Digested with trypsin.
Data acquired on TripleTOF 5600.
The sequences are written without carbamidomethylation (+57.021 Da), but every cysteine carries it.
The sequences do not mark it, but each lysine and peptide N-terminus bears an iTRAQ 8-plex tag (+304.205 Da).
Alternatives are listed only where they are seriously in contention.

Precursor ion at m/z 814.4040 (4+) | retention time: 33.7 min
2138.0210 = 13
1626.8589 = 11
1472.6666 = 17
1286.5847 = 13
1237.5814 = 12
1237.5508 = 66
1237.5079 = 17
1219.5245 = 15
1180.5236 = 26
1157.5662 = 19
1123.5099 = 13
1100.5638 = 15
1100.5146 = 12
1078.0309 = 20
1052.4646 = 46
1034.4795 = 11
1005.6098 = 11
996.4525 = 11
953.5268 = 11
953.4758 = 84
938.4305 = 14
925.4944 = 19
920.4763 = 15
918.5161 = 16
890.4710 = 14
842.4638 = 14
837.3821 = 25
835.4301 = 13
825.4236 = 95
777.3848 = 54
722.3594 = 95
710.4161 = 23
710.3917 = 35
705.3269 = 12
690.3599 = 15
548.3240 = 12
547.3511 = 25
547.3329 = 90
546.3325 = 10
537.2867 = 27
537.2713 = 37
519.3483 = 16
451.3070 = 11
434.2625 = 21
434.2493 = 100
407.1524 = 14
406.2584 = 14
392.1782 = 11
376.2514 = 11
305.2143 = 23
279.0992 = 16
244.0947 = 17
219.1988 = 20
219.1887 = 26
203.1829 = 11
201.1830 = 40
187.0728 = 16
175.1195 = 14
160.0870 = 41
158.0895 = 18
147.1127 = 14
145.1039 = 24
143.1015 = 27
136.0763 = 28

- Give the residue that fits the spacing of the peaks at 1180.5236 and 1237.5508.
  The gap is 57.0272, which matches glycine (G), residue mass 57.0215.

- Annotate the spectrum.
    136.0763 Y immonium
  158.0895 y1-NH3
  175.1195 y1
  392.1782 internal-IYD
  406.2584 a1
  407.1524 internal-YDQ
  434.2493 b1
  519.3483 a2
  537.2713 y5
  547.3329 b2
  705.3269 y7-NH3
  710.3917 b3
  722.3594 y7
  825.4236 b4
  835.4301 y15²⁺
  837.3821 y8
  920.4763 y17²⁺
  938.4305 y9
  953.4758 b5
  1034.4795 y11-H2O
  1052.4646 y11
  1078.0309 y20²⁺
  1100.5638 b6
  1123.5099 y12
  1157.5662 b7
  1180.5236 y13
  1219.5245 y14-H2O
  1237.5508 y14
  1286.5847 b8
  1472.6666 b10
  2138.0210 y20-NH3

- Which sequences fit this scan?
  EIYDQFGEEGLKGGAGGTDGQGGTFR
Confidence: 0.99
Runners-up: none in contention